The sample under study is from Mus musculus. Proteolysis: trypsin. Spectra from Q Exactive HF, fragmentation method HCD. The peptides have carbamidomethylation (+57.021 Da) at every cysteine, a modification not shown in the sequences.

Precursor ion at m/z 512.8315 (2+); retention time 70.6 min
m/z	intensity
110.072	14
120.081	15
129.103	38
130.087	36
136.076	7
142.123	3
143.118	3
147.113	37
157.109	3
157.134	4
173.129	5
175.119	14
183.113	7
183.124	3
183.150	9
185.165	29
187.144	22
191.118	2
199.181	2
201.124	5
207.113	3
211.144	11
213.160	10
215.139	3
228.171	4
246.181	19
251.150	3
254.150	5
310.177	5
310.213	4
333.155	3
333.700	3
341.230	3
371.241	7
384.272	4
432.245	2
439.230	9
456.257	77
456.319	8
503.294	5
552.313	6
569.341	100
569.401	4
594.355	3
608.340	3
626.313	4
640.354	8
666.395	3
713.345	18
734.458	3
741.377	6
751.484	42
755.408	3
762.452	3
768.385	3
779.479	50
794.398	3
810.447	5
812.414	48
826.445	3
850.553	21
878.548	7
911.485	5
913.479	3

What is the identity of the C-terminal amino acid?
Lysine, K.

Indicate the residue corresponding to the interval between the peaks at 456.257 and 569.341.
Taking the difference yields 113.084, in agreement with leucine or isoleucine (L/I), residue mass 113.084.

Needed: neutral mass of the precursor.
The calculation (m/z − 1.00728) × 2 returns 1023.648 Da.

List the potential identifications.
RALDIPLVK (0.99)

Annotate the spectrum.
m/z 129.103: y1-H2O
m/z 130.087: y1-NH3
m/z 147.113: y1
m/z 183.150: internal IP-CO
m/z 185.165: internal LV-CO
m/z 211.144: internal IP
m/z 213.160: internal LV
m/z 228.171: y2-H2O
m/z 246.181: y2
m/z 310.213: internal PLV
m/z 333.700: b6^2+
m/z 341.230: b3
m/z 439.230: b4-NH3
m/z 456.257: b4
m/z 456.319: y4
m/z 552.313: b5-NH3
m/z 569.341: b5
m/z 569.401: y5
m/z 666.395: b6
m/z 751.484: a7
m/z 762.452: b7-NH3
m/z 779.479: b7
m/z 850.553: a8
m/z 878.548: b8
Probable second peptide in the scan: LSAFGQIYK (2+), giving b2 201.124, y2 310.177, y5 608.340, y6 755.408, y7 826.445, y8 913.479